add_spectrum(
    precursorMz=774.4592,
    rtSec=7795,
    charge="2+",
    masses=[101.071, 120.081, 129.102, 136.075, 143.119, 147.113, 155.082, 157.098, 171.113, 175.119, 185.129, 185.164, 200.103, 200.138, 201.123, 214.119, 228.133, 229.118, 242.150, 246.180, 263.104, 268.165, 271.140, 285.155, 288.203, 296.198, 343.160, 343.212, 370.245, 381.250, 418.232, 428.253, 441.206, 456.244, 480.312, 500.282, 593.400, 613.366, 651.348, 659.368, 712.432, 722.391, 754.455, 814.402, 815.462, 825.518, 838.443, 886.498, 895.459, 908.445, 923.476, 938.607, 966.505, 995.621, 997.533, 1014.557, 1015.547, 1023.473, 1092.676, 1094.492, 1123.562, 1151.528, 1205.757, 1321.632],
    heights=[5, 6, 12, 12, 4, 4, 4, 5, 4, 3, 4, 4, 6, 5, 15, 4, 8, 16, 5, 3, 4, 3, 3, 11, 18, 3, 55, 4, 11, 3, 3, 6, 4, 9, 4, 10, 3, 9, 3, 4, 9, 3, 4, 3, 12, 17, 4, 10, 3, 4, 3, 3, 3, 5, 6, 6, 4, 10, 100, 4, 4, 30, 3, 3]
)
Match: DLNLPGILVLPDLR
Conf.: 99%
Mods: none
Theoretical neutral mass: 1546.9083 Da
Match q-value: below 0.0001
Observed mass: 1546.904 Da
Residues whose order the peaks leave open: D1-L2, P11-D12
Explained peaks:
y(10)	1092.676
b(3)	343.160
y(2)	288.203
y(7)	825.518
b(2)	229.118
a(2)	201.123
y(4)	500.282
y(5)	613.366
y(6)	712.432
b(4)	456.244
y(9)	995.621
int PG	155.082
int GI	171.113
int GI-CO	143.119
y(8)	938.607
y(11)	1205.757
y(1)	175.119
int LPGI	381.250
int LPG	268.165
int PGILVL	593.400
Likely co-fragmented peptide: AGVGIGADDAAYAAAGAK, charge 2, m/z 774.89; its peaks: y(1) 147.113, b(3) 228.133, b(4) 285.155, y(7) 651.348, y(10) 908.445, y(11) 1023.473, y(13) 1151.528, y(15) 1321.632

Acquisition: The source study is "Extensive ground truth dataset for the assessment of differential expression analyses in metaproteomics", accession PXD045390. Digestion of the proteins employed trypsin. Measured on Orbitrap Exploris 480 (HCD).